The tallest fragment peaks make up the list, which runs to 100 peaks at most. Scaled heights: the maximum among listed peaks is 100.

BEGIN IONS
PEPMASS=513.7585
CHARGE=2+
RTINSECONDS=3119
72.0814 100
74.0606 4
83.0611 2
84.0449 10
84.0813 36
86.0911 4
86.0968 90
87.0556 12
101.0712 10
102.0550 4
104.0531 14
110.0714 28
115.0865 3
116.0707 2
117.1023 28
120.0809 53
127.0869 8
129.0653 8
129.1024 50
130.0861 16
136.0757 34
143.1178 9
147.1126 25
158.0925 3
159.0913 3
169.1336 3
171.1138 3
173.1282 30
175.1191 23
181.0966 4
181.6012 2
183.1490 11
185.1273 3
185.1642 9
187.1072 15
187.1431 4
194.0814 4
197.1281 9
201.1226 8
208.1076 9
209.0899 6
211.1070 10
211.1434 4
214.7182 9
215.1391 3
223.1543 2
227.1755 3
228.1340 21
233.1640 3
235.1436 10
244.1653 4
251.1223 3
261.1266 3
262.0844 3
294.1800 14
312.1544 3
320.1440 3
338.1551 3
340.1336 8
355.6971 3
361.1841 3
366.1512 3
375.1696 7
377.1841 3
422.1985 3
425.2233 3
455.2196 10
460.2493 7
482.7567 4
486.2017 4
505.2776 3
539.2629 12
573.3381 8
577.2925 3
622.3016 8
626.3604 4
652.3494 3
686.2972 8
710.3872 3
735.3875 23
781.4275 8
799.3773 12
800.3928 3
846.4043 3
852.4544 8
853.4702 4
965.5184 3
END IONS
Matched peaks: 147.1126 -> y1 +K, 294.1800 -> y2 +F, 425.2233 -> y3 +M, 539.2629 -> y4 +N, 686.2972 -> y5 +M[Oxidation], 799.3773 -> y6 +I, 228.1340 -> b2 +VQ, 129.1024 -> y1-H2O, 130.0861 -> y1-NH3, 622.3016 -> y5-CH4SO, 735.3875 -> y6-CH4SO, 211.1070 -> b2-NH3, 375.1696 -> int. IM[Oxidation]N, 72.0814 -> immonium V, 84.0449 -> immonium Q-NH3, 84.0813 -> immonium K-NH3, 86.0968 -> immonium L/I, 87.0556 -> immonium N, 101.0712 -> immonium Q, 104.0531 -> immonium M, 120.0809 -> immonium F
Proposed sequence: VQIM[Oxidation]NMFK
Probability correct: 99%
Theoretical neutral mass: 1025.5038 Da
Error: -1.3 ppm
Backbone bonds with an ion: 6 of 7
Source protein: Annexin (DPMN_036687, A0A9D4RP24)
Organism: Dreissena polymorpha

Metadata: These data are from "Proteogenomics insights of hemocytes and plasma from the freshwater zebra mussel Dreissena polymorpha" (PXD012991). The sample was sourced from Dreissena polymorpha. Cleavage enzyme: trypsin. Acquired on Q Exactive.